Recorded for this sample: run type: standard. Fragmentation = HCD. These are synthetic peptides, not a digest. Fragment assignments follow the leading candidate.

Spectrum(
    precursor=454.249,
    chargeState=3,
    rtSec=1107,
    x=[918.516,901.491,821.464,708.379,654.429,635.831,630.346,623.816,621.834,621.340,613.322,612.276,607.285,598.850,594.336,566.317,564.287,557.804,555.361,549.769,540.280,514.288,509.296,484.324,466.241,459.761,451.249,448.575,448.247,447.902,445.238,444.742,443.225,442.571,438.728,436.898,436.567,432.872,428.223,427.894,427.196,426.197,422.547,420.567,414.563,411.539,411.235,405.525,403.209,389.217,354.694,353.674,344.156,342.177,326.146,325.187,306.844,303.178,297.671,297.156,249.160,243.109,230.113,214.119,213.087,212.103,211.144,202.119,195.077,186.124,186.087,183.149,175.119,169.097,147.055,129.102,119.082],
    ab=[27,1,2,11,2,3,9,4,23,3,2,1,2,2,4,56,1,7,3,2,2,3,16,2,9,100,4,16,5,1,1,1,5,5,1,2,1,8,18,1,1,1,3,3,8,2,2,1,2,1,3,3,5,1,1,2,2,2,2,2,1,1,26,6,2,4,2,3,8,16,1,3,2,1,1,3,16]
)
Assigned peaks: 175.12 is y(1) | 303.18 is y(2) | 466.24 is y(3) | 594.34 is y(4) | 297.67 is y(4)++ | 708.38 is y(5) | 354.69 is y(5)++ | 821.46 is y(6) | 411.24 is y(6)++ | 918.52 is y(7) | 459.76 is y(7)++ | 509.30 is y(8)++ | 566.32 is y(9)++ | 630.35 is y(10)++ | 420.57 is y(10)+++ | 230.11 is b(2) | 344.16 is b(3) | 443.23 is b(4) | 540.28 is b(5) | 901.49 is y(7)-NH3 | 451.25 is y(7)-NH3++ | 557.80 is y(9)-NH3++ | 621.83 is y(10)-NH3++ | 212.10 is b(2)-H2O | 213.09 is b(2)-NH3 | 326.15 is b(3)-H2O | 426.20 is b(4)-NH3 | 202.12 is a(2) | 448.58 is parent-NH3+++ | 183.15 is internal-PI-CO | 186.12 is internal-NV-CO | 211.14 is internal-PI | 214.12 is internal-NV | 243.11 is internal-QN | 325.19 is internal-PIN | 342.18 is internal-QNV
Proposed peptide: TQNVPINKYQR - high, 99%
PTMs: none | Share of listed intensity explained: 74% | Precursor neutral mass: 1359.725 Da